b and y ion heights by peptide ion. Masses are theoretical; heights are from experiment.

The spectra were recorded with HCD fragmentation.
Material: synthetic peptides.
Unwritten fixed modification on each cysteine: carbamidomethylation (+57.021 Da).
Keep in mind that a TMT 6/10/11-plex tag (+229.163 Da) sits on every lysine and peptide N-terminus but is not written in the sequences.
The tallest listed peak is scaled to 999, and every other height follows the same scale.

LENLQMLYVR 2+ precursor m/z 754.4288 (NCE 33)
• 175.119/999 [y1+]
• 274.187/120 [y2+]
• 343.254/599 [b1+]
• 437.251/150 [y3+]
• 472.297/470 [b2+]
• 550.335/90 [y4+]
• 586.340/310 [b3+]
• 681.375/120 [y5+]
• 699.424/250 [b4+]
• 809.434/160 [y6+]
• 827.482/619 [b5+]
• 922.518/100 [y7+]
• 958.523/460 [b6+]
• 1036.561/270 [y8+]
• 1071.607/380 [b7+]
• 1165.603/300 [y9+]
• 1234.670/160 [b8+]
• 1333.739/130 [b9+]

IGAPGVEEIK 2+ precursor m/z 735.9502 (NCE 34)
• 343.254/440 [b1+]
• 376.276/400 [y1+]
• 400.276/310 [b2+]
• 471.313/999 [b3+]
• 489.360/250 [y2+]
• 500.797/90 [y7++]
• 536.316/10 [y8++]
• 568.366/20 [b4+]
• 618.402/160 [y3+]
• 625.387/60 [b5+]
• 724.456/120 [b6+]
• 747.445/170 [y4+]
• 846.513/50 [y5+]
• 853.498/120 [b7+]
• 903.535/60 [y6+]
• 982.541/210 [b8+]
• 1000.588/869 [y7+]
• 1071.625/80 [y8+]
• 1095.625/100 [b9+]
• 1128.646/400 [y9+]

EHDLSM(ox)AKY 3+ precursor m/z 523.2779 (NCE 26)
• 182.081/54 [y1+]
• 248.639/54 [b2++]
• 306.153/741 [b3++]
• 359.213/32 [b1+]
• 362.695/612 [b4++]
• 379.209/107 [y4++]
• 406.211/580 [b5++]
• 422.725/161 [y5++]
• 479.729/398 [b6++]
• 496.272/279 [b2+]
• 515.247/322 [b7++]
• 539.339/676 [y2+]
• 610.376/999 [y3+]
• 611.299/569 [b3+]
• 724.383/408 [b4+]
• 757.412/279 [y4+]
• 811.415/236 [b5+]
• 844.444/526 [y5+]

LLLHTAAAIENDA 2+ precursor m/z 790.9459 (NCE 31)
• 205.082/20 [y2+]
• 319.125/50 [y3+]
• 343.254/20 [b1+]
• 439.787/220 [b6++]
• 448.167/30 [y4+]
• 456.338/40 [b2+]
• 475.305/739 [b7++]
• 510.824/999 [b8++]
• 561.251/20 [y5+]
• 567.366/150 [b9++]
• 569.422/80 [b3+]
• 631.887/230 [b10++]
• 688.909/70 [b11++]
• 706.481/80 [b4+]
• 746.422/180 [b12++]
• 807.529/60 [b5+]
• 878.566/70 [b6+]
• 949.603/90 [b7+]
• 1020.640/110 [b8+]
• 1133.724/50 [b9+]
• 1262.767/30 [b10+]

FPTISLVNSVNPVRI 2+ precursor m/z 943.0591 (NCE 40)
• 288.203/50 [y2+]
• 377.239/999 [b1+]
• 474.291/150 [b2+]
• 484.324/190 [y4+]
• 575.339/130 [b3+]
• 598.367/60 [y5+]
• 688.423/110 [b4+]
• 697.436/40 [y6+]
• 775.455/150 [b5+]
• 784.468/70 [y7+]
• 888.539/130 [b6+]
• 898.510/70 [y8+]
• 987.608/70 [b7+]
• 997.579/100 [y9+]
• 1101.651/50 [b8+]
• 1188.683/40 [b9+]
• 1197.695/130 [y11+]
• 1310.779/60 [y12+]
• 1508.880/300 [y14+]

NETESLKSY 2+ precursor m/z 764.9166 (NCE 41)
• 344.213/679 [b1+]
• 473.256/729 [b2+]
• 574.303/460 [b3+]
• 626.371/440 [y3+]
• 630.864/170 [b7++]
• 674.380/60 [b8++]
• 703.346/909 [b4+]
• 739.455/220 [y4+]
• 790.378/999 [b5+]
• 826.487/350 [y5+]
• 903.462/390 [b6+]
• 955.530/170 [y6+]
• 1056.578/200 [y7+]
• 1185.620/80 [y8+]

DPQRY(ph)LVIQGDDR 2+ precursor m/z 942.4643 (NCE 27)
• 175.119/330 [y1+]
• 290.146/460 [y2+]
• 345.197/699 [b1+]
• 462.194/40 [y4+]
• 590.253/80 [y5+]
• 703.337/50 [y6+]
• 711.871/20 [b9++]
• 726.410/10 [b4+]
• 770.369/999 [y12++]
• 802.405/20 [y7+]
• 855.409/30 [b12++]
• 915.489/20 [y8+]
• 1082.523/20 [b6+]
• 1181.592/20 [b7+]
• 1294.676/20 [b8+]
• 1539.732/50 [y12+]
• 1594.783/40 [b11+]
• 1709.810/20 [b12+]

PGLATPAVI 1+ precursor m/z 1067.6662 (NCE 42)
• 231.170/20 [y2+]
• 327.223/20 [b1+]
• 384.244/859 [b2+]
• 497.328/999 [b3+]
• 568.366/659 [b4+]
• 669.413/170 [b5+]
• 766.466/20 [b6+]
• 837.503/40 [b7+]

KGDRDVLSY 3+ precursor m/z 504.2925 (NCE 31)
• 182.081/999 [y1+]
• 269.113/930 [y2+]
• 294.218/103 [b1++]
• 380.242/551 [b3++]
• 458.292/69 [b4++]
• 515.806/723 [b5++]
• 565.340/482 [b6++]
• 621.882/861 [b7++]
• 665.398/551 [b8++]
• 752.394/310 [y6+]
• 759.477/34 [b3+]
• 924.442/103 [y8+]

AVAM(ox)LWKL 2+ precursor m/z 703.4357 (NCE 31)
• 301.207/729 [b1+]
• 400.276/719 [b2+]
• 471.313/420 [b3+]
• 489.360/390 [y2+]
• 618.348/290 [b4+]
• 637.888/999 [b7++]
• 675.439/480 [y3+]
• 731.432/120 [b5+]
• 788.523/300 [y4+]
• 917.512/100 [b6+]
• 935.559/130 [y5+]
• 1006.596/320 [y6+]
• 1105.664/160 [y7+]

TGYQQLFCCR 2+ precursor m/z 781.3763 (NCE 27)
• 175.119/609 [y1+]
• 331.218/829 [b1+]
• 335.150/270 [y2+]
• 388.239/400 [b2+]
• 495.180/330 [y3+]
• 551.303/519 [b3+]
• 642.249/589 [y4+]
• 679.361/460 [b4+]
• 755.333/380 [y5+]
• 807.420/789 [b5+]
• 883.391/350 [y6+]
• 920.504/999 [b6+]
• 1011.450/300 [y7+]
• 1067.572/709 [b7+]
• 1174.513/140 [y8+]
• 1227.603/310 [b8+]
• 1231.535/699 [y9+]
• 1387.634/160 [b9+]

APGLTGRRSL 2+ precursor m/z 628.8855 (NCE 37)
• 132.102/10 [y1+]
• 219.134/20 [y2+]
• 301.207/999 [b1+]
• 375.235/210 [y3+]
• 398.260/20 [b2+]
• 441.772/70 [b7++]
• 455.282/40 [b3+]
• 478.785/250 [y9++]
• 519.822/559 [b8++]
• 531.336/40 [y4+]
• 563.338/250 [b9++]
• 568.366/90 [b4+]
• 588.358/20 [y5+]
• 669.413/60 [b5+]
• 689.405/20 [y6+]
• 726.435/40 [b6+]
• 859.511/20 [y8+]
• 882.536/70 [b7+]
• 956.564/400 [y9+]